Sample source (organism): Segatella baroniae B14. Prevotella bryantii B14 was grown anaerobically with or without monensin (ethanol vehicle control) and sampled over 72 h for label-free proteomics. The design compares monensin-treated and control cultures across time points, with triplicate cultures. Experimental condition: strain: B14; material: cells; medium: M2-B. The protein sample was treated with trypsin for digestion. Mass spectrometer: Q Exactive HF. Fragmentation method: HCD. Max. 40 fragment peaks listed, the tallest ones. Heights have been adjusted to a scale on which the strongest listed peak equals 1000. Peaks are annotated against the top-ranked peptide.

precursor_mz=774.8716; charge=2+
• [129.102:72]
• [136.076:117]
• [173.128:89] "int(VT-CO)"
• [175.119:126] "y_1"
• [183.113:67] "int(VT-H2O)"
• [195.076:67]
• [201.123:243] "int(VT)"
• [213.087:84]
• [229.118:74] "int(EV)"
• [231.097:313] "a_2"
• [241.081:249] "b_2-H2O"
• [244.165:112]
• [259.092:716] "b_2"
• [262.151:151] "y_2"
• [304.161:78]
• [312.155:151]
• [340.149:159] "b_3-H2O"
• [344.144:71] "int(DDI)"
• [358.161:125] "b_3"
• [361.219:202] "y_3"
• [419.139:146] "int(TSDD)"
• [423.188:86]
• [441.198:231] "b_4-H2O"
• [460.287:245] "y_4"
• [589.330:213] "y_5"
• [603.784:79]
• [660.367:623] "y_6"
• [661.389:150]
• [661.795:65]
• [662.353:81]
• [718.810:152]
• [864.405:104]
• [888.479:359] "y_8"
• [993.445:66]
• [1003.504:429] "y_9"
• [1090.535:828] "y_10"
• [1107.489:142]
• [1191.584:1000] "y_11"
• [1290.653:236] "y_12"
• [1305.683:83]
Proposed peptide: EEVTSDDIAEVVSR
Assignment confidence: 0.99
Modifications: none
Molecular formula: C63H105N17O28
Intensity explained: 80%
Bonds covered: 11 of 13
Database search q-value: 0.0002
Organism: Segatella baroniae
Neutral mass: 1547.729 Da
Order taken from the database: D7-I8